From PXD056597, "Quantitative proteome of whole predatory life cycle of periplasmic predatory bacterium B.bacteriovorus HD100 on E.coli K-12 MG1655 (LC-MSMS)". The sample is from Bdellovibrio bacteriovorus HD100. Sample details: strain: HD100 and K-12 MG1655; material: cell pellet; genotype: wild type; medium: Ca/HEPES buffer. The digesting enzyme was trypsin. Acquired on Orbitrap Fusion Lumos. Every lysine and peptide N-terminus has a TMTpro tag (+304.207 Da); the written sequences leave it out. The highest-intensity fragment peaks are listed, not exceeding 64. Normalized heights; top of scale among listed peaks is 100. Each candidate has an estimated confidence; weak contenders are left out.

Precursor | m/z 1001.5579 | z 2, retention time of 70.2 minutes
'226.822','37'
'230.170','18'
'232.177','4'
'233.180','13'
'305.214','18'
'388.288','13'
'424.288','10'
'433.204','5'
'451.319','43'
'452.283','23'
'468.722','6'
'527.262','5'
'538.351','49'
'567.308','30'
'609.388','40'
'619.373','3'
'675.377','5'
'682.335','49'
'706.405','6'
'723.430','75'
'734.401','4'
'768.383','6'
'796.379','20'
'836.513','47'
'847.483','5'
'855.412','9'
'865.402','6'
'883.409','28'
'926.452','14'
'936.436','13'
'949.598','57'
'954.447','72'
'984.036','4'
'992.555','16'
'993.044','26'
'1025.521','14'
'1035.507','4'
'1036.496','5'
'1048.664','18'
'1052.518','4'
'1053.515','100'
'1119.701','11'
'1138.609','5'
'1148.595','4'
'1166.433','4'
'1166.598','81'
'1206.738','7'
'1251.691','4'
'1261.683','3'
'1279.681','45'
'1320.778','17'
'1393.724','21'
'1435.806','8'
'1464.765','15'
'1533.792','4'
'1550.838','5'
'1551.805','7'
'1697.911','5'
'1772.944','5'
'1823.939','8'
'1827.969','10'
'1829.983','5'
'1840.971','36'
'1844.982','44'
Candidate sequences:
1) FDDNSAVLINASK, 99%
Intensity explained: 81% | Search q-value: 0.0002 | Protein's organism: Bdellovibrio bacteriovorus | Neutral mass: 2001.101 Da | Residues whose order the peaks leave open: none
Ion assignments:
- 1053.515: b7
- 1166.598: b8
- 723.430: y4
- 954.447: b6
- 949.598: y6
- 682.335: b3
- 538.351: y2
- 836.513: y5
- 1279.681: b9
- 451.319: y1
- 609.388: y3
- 567.308: b2
- 883.409: b5
- 993.044: precursor-NH3^2
- 452.283: b1
- 1393.724: b10
- 796.379: b4
- 305.214: cleaved tag
- 1048.664: y7
- 1320.778: y10
- 992.555: precursor-H2O^2
- 1464.765: b11
- 926.452: a6
- 1025.521: a7
- 936.436: b6-H2O
- 1119.701: y8
- 424.288: a1
- 855.412: a5
- 1435.806: y11
- 1206.738: y9
- 1551.805: b12
- 865.402: b5-H2O
- 706.405: y4-NH3
- 768.383: a4
- 1550.838: y12
- 1036.496: b7-NH3
- 1138.609: a8
- 1035.507: b7-H2O
- 1251.691: a9
- 1533.792: b12-H2O
- 1148.595: b8-H2O
- 1261.683: b9-H2O